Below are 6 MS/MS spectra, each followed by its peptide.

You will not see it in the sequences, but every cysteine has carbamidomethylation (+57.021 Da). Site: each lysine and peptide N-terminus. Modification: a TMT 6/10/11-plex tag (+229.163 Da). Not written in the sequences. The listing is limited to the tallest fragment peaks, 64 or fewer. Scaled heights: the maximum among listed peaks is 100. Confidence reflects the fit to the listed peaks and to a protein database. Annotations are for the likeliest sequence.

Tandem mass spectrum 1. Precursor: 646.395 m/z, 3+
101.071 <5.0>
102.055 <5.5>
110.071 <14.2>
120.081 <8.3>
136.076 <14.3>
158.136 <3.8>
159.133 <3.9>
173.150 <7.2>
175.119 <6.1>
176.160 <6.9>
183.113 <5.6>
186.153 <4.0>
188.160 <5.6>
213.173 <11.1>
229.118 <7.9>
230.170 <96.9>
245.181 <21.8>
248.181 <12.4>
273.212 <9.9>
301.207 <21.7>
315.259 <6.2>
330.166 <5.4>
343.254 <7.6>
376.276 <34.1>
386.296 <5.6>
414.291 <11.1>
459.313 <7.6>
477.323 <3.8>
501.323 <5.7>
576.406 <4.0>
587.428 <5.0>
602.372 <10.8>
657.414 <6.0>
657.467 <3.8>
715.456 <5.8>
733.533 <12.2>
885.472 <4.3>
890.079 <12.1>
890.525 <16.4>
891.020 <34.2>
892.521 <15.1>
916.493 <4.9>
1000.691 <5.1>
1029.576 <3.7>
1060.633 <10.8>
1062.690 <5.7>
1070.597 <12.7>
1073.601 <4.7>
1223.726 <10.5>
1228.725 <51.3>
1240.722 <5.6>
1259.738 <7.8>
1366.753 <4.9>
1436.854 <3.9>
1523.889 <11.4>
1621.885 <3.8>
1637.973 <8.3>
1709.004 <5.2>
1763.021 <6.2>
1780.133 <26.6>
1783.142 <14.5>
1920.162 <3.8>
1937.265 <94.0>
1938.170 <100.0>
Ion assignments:
ion	m/z
y1 +K	376.28
y2 +K	733.53
y5 +SLE	1062.69
y8 +TIC	1436.85
y9 +S	1523.89
b1 +A	301.21
b2 +I	414.29
b3 +S	501.32
b4 +T	602.37
b5 +I	715.46
a1	273.21
a2	386.30
E immonium	102.06
cleaved tag	230.17
Call: AISTICSLEKK
Probability correct: 99%
Formula: C77[13C]12H156N17[15N]3O24S
Explained intensity: 27%
Bond coverage: 8 of 10
Residues whose order the peaks leave open: S7-E9

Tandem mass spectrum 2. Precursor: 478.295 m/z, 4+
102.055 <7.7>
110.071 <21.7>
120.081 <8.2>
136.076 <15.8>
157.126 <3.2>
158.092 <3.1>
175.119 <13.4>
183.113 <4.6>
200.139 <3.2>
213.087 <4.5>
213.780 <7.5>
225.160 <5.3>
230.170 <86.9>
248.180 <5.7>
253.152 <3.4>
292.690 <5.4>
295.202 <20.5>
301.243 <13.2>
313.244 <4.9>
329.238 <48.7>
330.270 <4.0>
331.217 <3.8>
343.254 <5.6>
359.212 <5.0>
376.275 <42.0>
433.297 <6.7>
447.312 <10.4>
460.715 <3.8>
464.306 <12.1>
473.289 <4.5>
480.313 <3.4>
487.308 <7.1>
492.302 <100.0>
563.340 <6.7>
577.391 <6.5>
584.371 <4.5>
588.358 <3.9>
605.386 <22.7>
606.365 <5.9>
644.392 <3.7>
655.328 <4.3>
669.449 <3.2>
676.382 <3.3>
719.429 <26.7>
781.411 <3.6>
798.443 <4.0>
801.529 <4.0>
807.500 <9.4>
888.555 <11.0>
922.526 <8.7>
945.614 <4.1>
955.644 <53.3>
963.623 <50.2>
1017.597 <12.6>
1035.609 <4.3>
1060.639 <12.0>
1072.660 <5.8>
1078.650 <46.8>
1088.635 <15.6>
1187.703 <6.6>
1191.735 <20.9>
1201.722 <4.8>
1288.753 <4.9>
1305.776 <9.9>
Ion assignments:
ion	m/z
y1 +K	376.28
y3 +ET	606.37
y4 +K	963.62
y5 +D	1078.65
y6 +L	1191.74
y7 +N	1305.78
b1 +V	329.24
b2 +Y	492.30
b3 +I	605.39
b4 +N	719.43
y3-H2O	588.36
y4-H2O	945.61
y5-H2O	1060.64
y7-NH3	1288.75
b7-NH3++	644.39
a1	301.24
a2	464.31
a3	577.39
DK internal	473.29
KE internal	487.31
E immonium	102.06
Y immonium	136.08
cleaved tag	230.17
Call: VYINLDKETK
Probability correct: 98%
Formula: C79[13C]12H151N16[15N]3O24
Explained intensity: 63%
Bond coverage: 8 of 9
Residues whose order the peaks leave open: E8-T9

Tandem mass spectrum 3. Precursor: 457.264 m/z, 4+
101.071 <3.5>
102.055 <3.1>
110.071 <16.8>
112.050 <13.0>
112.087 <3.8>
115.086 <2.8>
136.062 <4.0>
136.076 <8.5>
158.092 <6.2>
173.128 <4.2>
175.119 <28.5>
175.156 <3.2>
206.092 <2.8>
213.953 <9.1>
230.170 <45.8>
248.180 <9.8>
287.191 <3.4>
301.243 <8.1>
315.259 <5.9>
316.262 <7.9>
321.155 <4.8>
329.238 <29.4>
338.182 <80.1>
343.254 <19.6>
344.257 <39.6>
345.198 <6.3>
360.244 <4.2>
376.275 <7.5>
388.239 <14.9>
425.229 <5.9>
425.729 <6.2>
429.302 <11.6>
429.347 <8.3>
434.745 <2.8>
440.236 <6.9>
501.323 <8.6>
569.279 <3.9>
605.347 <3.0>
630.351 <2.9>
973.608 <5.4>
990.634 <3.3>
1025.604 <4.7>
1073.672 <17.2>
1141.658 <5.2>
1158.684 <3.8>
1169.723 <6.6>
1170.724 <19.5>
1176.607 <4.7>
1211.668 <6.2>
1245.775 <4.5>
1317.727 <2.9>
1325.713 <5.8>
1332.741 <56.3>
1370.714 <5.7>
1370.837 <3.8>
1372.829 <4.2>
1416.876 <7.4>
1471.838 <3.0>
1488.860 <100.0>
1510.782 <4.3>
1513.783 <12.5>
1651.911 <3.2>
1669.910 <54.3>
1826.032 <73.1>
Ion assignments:
ion	m/z
y1 +R	175.12
y3 +HQ	440.24
y4 +E	569.28
y6 +KV	1025.60
y8 +GE	1211.67
y9 +N	1325.71
b1 +G	287.19
b2 +T	388.24
b3 +L	501.32
b7	1158.68
b11	1651.91
y1-NH3	158.09
b7-NH3	1141.66
a2	360.24
prec	1826.03
Q immonium	101.07
E immonium	102.06
H immonium	110.07
R-NH3 immonium	112.09
cleaved tag	230.17
Call: GTLNGEKVEHQR
Probability correct: 90%
Formula: C72[13C]8H134N22[15N]2O24
Explained intensity: 29%
Bond coverage: 9 of 11
Residues whose order the peaks leave open: G5-E6, H10-Q11

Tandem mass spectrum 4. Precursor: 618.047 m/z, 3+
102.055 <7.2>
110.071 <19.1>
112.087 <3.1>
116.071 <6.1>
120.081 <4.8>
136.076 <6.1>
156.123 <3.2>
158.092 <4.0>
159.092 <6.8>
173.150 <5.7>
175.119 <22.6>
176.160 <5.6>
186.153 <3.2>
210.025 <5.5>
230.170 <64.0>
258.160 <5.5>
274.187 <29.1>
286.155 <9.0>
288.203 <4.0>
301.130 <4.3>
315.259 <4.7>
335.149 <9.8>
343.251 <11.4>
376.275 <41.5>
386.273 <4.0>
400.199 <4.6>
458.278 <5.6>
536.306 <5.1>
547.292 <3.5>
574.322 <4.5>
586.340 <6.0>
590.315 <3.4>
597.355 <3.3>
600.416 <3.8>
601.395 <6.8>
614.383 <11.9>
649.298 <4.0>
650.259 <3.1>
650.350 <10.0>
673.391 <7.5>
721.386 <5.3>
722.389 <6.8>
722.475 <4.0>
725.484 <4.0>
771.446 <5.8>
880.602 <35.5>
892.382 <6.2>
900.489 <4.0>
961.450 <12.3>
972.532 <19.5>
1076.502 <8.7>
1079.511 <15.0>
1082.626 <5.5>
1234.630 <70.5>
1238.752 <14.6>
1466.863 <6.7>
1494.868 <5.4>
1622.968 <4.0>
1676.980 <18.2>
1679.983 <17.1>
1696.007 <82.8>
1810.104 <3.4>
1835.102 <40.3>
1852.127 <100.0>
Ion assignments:
ion	m/z
y1 +K	376.28
y3 +FK	880.60
y7	1238.75
y9 +LD	1466.86
b1 +R	386.27
b3 +LD	614.38
b7	972.53
b3-NH3	597.36
prec	1852.13
R-NH3 immonium	112.09
F immonium	120.08
cleaved tag	230.17
Call: RLDGSVDFKK
Probability correct: 90%
Formula: C75[13C]12H145N18[15N]3O22
Explained intensity: 36%
Bond coverage: 4 of 9
Residues whose order the peaks leave open: L2-D3, G4-D7, F8-K9

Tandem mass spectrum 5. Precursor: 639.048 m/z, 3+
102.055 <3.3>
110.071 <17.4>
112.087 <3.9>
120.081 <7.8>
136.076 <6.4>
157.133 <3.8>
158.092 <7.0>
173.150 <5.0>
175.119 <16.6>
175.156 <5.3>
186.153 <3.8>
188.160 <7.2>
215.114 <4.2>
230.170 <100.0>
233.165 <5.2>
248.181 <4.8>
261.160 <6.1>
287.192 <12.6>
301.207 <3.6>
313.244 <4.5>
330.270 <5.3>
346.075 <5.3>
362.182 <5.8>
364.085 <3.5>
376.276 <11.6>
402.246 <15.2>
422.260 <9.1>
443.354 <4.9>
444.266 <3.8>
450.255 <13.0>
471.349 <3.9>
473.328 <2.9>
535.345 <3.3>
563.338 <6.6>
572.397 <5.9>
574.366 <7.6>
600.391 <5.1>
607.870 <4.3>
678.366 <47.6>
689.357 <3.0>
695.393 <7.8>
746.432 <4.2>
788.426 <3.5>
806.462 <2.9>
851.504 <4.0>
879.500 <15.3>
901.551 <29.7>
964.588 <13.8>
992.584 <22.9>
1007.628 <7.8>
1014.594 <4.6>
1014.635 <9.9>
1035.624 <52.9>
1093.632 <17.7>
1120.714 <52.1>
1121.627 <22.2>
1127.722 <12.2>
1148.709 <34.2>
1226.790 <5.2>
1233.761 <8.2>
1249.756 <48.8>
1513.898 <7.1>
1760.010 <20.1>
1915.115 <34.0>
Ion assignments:
ion	m/z
y1 +R	175.12
y4 +VAG	402.25
y7 +ATD	689.36
y8 +V	788.43
y10 +IL	1014.59
b1 +A	301.21
b5	901.55
b6 +I	1014.64
b7 +L	1127.72
b8 +V	1226.79
b11 +ATD	1513.90
y1-NH3	158.09
y2-NH3	215.11
R-NH3 immonium	112.09
cleaved tag	230.17
Call: AGAKDILVATDVAGR
Probability correct: 90%
Formula: C78[13C]8H149N21[15N]2O25
Explained intensity: 27%
Bond coverage: 7 of 14
Residues whose order the peaks leave open: G2-D5, A9-D11, V12-G14

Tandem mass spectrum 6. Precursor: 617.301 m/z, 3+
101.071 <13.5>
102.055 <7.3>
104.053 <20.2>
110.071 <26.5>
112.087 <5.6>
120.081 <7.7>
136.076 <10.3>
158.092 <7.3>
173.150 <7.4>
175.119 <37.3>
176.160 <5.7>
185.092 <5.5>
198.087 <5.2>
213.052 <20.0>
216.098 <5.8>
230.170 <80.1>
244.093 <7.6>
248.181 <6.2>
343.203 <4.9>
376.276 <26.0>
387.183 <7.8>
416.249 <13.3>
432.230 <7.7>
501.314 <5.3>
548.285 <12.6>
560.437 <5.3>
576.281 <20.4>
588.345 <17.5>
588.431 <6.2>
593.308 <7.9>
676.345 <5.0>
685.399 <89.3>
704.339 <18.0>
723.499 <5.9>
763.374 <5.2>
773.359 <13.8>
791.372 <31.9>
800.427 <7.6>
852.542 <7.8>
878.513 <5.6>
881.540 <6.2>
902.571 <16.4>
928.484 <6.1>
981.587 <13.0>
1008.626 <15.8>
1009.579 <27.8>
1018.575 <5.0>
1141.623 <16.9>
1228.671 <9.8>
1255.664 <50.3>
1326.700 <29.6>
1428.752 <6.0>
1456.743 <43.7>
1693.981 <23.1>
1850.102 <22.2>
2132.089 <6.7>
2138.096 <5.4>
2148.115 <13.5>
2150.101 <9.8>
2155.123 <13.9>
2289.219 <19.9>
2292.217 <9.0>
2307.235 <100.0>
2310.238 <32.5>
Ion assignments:
ion	m/z
y1 +R	175.12
y4 +VNL	501.31
y5 +S	588.35
y6 +P	685.40
y6++	343.20
y7 +D	800.43
y8 +Q	928.48
b1 +W	416.25
b2 +C	576.28
b3 +Q	704.34
b4 +S	791.37
y1-NH3	158.09
b4-H2O	773.36
a2	548.29
a3	676.35
a4	763.37
Q immonium	101.07
M immonium	104.05
R-NH3 immonium	112.09
cleaved tag	230.17
Call: WCQSMQDPSVNLR
Probability correct: 99%
Formula: C75[13C]4H125N22[15N]O24S2
Explained intensity: 37%
Bond coverage: 10 of 12
Residues whose order the peaks leave open: V10-L12

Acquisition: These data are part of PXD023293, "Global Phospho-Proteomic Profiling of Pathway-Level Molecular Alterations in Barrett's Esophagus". Species of origin: Homo sapiens. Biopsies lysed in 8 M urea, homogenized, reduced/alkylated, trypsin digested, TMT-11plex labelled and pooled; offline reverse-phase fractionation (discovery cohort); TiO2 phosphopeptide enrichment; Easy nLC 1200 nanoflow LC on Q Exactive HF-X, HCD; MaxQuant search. Protease used: trypsin. MS used: Q Exactive HF-X. Multiply charged fragments may be listed at their singly charged m/z, since the data were charge-deconvoluted.